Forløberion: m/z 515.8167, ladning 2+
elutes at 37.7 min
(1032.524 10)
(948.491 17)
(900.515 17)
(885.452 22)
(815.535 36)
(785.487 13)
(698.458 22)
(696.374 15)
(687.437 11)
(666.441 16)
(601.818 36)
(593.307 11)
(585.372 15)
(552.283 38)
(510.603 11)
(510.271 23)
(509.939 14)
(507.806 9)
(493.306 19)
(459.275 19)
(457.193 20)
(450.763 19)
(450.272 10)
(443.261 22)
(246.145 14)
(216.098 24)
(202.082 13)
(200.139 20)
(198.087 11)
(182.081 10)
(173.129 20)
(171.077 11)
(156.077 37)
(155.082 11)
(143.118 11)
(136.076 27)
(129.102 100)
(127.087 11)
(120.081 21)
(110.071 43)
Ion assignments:
- b2-H2O, 198.087
- b2, 216.098
- y2, 246.145
- b8²⁺, 450.272
- b5, 585.372
- y6, 687.437
- b6, 698.458
- b7, 785.487
- y7, 815.535
First choice: SQKKIISNL (high, 99%)
Elemental formula: C45H83N13O14
Precursor error: +0.6 ppm
Matched intensity: 19%
Cleavages seen: 6 of 8
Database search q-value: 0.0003
From protein: Unconventional myosin-XVIIIa (MYO18A, Q92614)
Order not shown by the fragments: S1-Q2, K4-I5

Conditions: The material is from Homo sapiens. HLA-I immunoprecipitation from isolated hepatocytes; peptides eluted with 0.15% TFA, 10 kDa filtered, C18/HLB desalted; nanoLC (50 cm C18, 2 h gradient) on Orbitrap Fusion Lumos, positive mode, DDA with HCD fragmentation. Recorded for this sample: extract: HLA-I bound peptides (immunoprecipitation). The analysis was done without digesting the sample with a protease. MS/MS on Orbitrap Fusion Lumos, fragmentation by HCD.